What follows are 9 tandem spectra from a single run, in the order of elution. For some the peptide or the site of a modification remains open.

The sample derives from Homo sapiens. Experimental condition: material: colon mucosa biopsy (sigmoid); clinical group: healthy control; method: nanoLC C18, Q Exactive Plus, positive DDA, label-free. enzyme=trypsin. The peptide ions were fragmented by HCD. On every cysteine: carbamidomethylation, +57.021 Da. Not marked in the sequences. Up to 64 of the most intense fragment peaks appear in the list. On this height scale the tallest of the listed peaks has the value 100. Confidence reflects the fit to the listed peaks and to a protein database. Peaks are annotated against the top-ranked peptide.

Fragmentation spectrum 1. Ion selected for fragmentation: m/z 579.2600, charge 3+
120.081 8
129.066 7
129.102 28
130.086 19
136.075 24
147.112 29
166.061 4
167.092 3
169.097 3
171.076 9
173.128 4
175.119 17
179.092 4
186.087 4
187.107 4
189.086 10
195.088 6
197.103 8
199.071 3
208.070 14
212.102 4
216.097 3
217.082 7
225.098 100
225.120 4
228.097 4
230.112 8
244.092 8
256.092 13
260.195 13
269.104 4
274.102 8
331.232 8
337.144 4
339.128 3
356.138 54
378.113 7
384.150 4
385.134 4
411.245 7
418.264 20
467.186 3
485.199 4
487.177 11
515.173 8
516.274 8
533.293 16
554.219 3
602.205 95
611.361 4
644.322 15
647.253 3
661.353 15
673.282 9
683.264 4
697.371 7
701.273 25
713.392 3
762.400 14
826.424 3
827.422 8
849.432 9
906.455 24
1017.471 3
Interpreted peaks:
147.112 y1 +K
260.195 y2 +I
331.232 y3 +A
418.264 y4 +S
533.293 y5 +D
661.353 y6 +Q
762.400 y7 +T
849.432 y8 +S
906.455 y9 +G
225.098 b2 +SH
356.138 b3 +M
487.177 b4 +M
244.092 b4++
602.205 b5 +D
701.273 b6 +V
129.102 y1-H2O
130.086 y1-NH3
516.274 y5-NH3
644.322 y6-NH3
1017.471 y10-H2O
683.264 b6-H2O
197.103 a2
673.282 a6
171.076 ST-H2O internal
189.086 ST internal
212.102 TQ-H2O internal
230.112 TQ internal
256.092 Q(deam)GS-H2O internal
269.104 HM internal
274.102 Q(deam)GS internal
378.113 MMD internal
515.173 HMMD internal
Putative IDs:
- SHMMDVQ(deam)GSTQDSAIK [0.65]
- SHMMDVQGSTQDSAIK with an M+1 precursor [0.35]
A deamidated peptide is hard to tell from a heavier isotope of the unmodified one.

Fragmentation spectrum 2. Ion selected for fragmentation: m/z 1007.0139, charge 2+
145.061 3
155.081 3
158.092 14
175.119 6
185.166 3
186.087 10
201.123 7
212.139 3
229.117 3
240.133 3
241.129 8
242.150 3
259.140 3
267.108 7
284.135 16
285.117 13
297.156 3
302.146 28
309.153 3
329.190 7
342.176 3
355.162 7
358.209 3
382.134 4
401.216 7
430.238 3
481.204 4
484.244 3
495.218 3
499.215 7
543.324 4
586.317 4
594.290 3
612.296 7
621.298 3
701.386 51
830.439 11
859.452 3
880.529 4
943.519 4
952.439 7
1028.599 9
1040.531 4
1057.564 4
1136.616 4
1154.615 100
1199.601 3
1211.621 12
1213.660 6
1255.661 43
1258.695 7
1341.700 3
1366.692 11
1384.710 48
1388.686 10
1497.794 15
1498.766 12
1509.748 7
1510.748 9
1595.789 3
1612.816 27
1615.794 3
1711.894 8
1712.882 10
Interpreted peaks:
175.119 y1 +R
329.190 y3 +GP
430.238 y4 +T
543.324 y5 +L
701.386 y7 +GT
830.439 y8 +E
943.519 y9 +L
1057.564 y10 +N
1154.615 y11 +P
1255.661 y12 +T
1384.710 y13 +E
1497.794 y14 +I
1612.816 y15 +D
1711.894 y16 +V
145.061 b2 +GS
302.146 b3 +R(cit)
401.216 b4 +V
158.092 y1-NH3
1040.531 y10-NH3
1136.616 y11-H2O
1366.692 y13-H2O
1595.789 y15-NH3
284.135 b3-H2O
285.117 b3-NH3
499.215 b5-NH3
612.296 b6-NH3
155.081 GP internal
201.123 DI-CO internal
229.117 DI internal
Putative IDs:
- GSR(cit)VDIETPNLEGTLTGPR [0.99]

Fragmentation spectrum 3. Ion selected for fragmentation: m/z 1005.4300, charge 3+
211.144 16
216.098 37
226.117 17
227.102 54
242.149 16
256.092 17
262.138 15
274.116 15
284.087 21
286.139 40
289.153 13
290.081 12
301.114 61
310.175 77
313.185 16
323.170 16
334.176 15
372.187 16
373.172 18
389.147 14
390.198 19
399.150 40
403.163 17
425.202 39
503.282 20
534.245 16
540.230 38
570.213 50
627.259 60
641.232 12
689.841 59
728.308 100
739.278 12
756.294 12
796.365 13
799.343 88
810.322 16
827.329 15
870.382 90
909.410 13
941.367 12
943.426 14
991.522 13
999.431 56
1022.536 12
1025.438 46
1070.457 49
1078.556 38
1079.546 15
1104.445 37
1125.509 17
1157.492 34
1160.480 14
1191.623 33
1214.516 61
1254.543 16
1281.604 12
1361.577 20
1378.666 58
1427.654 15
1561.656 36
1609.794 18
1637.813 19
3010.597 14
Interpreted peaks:
310.175 y2 +YK
425.202 y3 +D
540.230 y4 +D
627.259 y5 +S
728.308 y6 +T
799.343 y7 +A
870.382 y8 +A
999.431 y9 +E
1070.457 y10 +A
1157.492 y11 +S
1214.516 y12 +G
1361.577 y13 +F
334.176 b3 +AVY
216.098 NT internal
227.102 PE internal
373.172 EAAT internal
399.150 PEGD internal
570.213 PEGDGN internal
Putative IDs:
- AVYPEGDGNWANYNTFGSAEAATSDDYK with an M+1 precursor [0.80]

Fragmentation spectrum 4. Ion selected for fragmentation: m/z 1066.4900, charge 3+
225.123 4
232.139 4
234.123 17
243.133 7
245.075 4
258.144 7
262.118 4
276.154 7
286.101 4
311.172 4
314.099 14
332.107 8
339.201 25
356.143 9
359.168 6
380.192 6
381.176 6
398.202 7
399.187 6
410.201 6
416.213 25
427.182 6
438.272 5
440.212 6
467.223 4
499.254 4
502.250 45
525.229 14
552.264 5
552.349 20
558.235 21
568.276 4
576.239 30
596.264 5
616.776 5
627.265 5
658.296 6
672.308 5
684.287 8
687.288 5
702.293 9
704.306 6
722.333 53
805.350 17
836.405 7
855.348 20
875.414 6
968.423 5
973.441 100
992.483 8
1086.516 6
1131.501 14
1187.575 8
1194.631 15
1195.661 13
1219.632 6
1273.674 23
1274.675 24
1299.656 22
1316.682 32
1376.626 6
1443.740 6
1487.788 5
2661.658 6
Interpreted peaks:
416.213 y4
576.239 y5 +C
704.306 y6 +Q
805.350 y7 +T
973.441 y9 +PA
1086.516 y10 +L
1187.575 y11 +T
262.118 b2 +NF
359.168 b3 +P
672.308 b6 +PSQ(deam)
398.202 y4-H2O
399.187 y4-NH3
558.235 y5-H2O
687.288 y6-NH3
234.123 a2
314.099 SQ(deam)D-H2O internal
332.107 SQ(deam)D internal
Putative IDs:
- NFPPSQ(deam)DASGDLYTTSSQLTLPATQCPDGK [0.55]
- NFPPSQDASGDLYTTSSQ(deam)LTLPATQCPDGK [0.20]
- NFPPSQDASGDLYTTSSQLTLPATQCPDGK with an M+1 precursor [0.10]

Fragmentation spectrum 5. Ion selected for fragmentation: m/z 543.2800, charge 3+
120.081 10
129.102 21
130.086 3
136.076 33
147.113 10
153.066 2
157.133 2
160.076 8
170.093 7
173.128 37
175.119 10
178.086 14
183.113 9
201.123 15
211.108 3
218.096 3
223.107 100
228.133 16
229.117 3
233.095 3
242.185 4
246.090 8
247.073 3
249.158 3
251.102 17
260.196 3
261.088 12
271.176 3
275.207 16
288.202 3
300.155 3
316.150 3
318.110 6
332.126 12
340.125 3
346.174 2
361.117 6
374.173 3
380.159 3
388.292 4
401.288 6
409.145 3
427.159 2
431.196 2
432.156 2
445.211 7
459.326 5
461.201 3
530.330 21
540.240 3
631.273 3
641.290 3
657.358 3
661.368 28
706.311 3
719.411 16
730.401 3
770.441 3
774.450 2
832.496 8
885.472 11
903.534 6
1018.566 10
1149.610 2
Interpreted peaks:
147.113 y1 +K
275.207 y2 +K
388.292 y3 +I
459.326 y4 +A
719.411 y6 +ME
832.496 y7 +I
903.534 y8 +A
1018.566 y9 +D
1149.610 y10 +M
251.102 b2 +SY
129.102 y1-H2O
130.086 y1-NH3
233.095 b2-H2O
346.174 b3-H2O
461.201 b4-NH3
223.107 a2
218.096 NM-CO internal
228.133 LN internal
242.185 IK internal
246.090 NM internal
247.073 MD internal
261.088 ME internal
300.155 DAI internal
318.110 MDA internal
332.126 MEA internal
361.117 NMD internal
374.173 IME internal
431.196 MDAI internal
432.156 NMDA internal
445.211 AIME internal
136.076 imm. Y
Putative IDs:
- SYLNMDAIMEAIKK with an M+1 precursor [0.90]
Apparently also in the isolation window: DSHSLTTNIMEILR, 3+, precursor 543.95. Ions: y1 175.119, y2 288.202, b3 340.125, y3 401.288, b4 427.159, y4 530.330, b5 540.240, b6 641.290, y5 661.368, y6 774.450

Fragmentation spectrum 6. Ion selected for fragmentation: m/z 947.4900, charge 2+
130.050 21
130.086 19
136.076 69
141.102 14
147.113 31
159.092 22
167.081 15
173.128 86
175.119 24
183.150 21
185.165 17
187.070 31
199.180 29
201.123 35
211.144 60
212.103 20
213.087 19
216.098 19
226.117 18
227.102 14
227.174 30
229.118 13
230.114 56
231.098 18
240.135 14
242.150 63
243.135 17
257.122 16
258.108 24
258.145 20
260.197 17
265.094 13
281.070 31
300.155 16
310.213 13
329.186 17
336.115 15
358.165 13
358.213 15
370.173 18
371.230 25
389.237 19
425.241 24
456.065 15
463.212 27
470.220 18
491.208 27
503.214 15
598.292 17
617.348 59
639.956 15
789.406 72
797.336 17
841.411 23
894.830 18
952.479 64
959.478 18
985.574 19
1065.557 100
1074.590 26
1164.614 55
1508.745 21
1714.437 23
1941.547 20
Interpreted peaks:
147.113 y1 +K
260.197 y2 +L
389.237 y3 +E
617.348 y5 +VE
789.406 y7 +GD
952.479 y8 +Y
1065.557 y9 +L
1164.614 y10 +V
201.123 b2 +SL
258.145 b3 +G
130.086 y1-NH3
371.230 y3-H2O
240.135 b3-H2O
470.220 b5-H2O
598.292 b6-H2O
173.128 a2
187.070 GE internal
212.103 TQ-H2O internal
213.087 ET-H2O internal
229.118 VE internal
230.114 TQ internal
231.098 ET internal
242.150 QL internal
243.135 EL internal
300.155 LGE internal
136.076 imm. Y
Putative IDs:
- SLGETQLVLYGDVEELK with an M+1 precursor [0.65]
- SLGETQ(deam)LVLYGDVEELK [0.25]
A deamidated peptide is hard to tell from a heavier isotope of the unmodified one.

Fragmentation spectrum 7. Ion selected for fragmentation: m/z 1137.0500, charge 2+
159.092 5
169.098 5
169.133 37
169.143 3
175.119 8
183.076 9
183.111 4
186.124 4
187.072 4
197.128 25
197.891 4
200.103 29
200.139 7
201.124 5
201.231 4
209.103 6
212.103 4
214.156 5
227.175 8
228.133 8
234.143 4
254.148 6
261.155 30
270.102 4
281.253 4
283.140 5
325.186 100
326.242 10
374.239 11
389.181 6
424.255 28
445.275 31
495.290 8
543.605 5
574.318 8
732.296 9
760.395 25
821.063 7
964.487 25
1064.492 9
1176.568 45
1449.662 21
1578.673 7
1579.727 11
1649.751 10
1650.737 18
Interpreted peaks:
261.155 y3 +GGK
374.239 y4 +L
445.275 y5 +A
574.318 y6 +E
760.395 y7 +W
964.487 y9 +GF
1176.568 y11 +PD
1449.662 y14 +GSE
1649.751 y16 +AE
200.103 b2 +AQ
186.124 y2-H2O
183.076 b2-NH3
228.133 LGG internal
325.186 QPV internal
424.255 PVQV internal
495.290 PVQVA internal
732.296 PDGFWE internal
159.092 imm. W
Putative IDs:
- AQPVQVAEGSEPDGFWEALGGK with an M+1 precursor [0.90]

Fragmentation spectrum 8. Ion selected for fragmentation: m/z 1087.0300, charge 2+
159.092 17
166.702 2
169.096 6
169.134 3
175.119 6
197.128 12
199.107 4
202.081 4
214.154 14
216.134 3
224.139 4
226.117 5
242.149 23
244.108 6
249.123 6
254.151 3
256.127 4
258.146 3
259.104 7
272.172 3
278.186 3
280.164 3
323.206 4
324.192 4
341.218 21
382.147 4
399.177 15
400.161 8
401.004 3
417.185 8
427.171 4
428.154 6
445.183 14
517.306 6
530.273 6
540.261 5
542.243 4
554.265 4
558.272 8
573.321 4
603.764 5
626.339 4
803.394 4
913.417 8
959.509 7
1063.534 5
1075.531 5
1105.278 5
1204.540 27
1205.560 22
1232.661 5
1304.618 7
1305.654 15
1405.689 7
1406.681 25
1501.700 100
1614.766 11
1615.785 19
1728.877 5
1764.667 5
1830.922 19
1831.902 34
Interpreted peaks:
175.119 y1 +R
913.417 y8
1204.540 y10 +YQ
1501.700 y13 +PTV
202.081 b2 +SN
259.104 b3 +G
445.183 b4 +W
558.272 b5 +I
427.171 b4-H2O
428.154 b4-NH3
540.261 b5-H2O
417.185 a4
530.273 a5
159.092 imm. W
Putative IDs:
- SNGWILPTVYQGMYNATTR with an M+1 precursor [0.90]

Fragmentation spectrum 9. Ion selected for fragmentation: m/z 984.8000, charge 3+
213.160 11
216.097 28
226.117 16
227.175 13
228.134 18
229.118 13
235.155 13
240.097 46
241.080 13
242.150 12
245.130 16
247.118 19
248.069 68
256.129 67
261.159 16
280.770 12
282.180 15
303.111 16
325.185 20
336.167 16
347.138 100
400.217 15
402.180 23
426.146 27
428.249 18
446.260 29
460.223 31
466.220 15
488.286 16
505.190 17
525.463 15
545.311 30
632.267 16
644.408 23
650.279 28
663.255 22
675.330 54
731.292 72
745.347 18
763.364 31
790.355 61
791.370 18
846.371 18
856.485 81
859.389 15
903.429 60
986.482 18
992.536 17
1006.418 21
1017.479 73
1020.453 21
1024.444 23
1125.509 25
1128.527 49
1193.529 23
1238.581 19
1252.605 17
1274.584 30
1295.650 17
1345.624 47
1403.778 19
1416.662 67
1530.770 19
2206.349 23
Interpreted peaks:
446.260 y4
675.330 y6 +ND
790.355 y7 +D
903.429 y8 +L
1017.479 y9 +N
1274.584 y11 +EQ
1345.624 y12 +A
1416.662 y13 +A
248.069 b2 +SC
347.138 b3 +V
460.223 b4 +L
428.249 y4-H2O
1128.527 y10-NH3
1006.418 b9-NH3
303.111 CAA internal
400.217 LASQ internal
Putative IDs:
- SCVLFNCAALASQIAAEQNLDNDEGLK with an M+1 precursor [0.80]
- SCVLFN(deam)CAALASQIAAEQNLDNDEGLK [0.05]
A deamidated peptide is hard to tell from a heavier isotope of the unmodified one.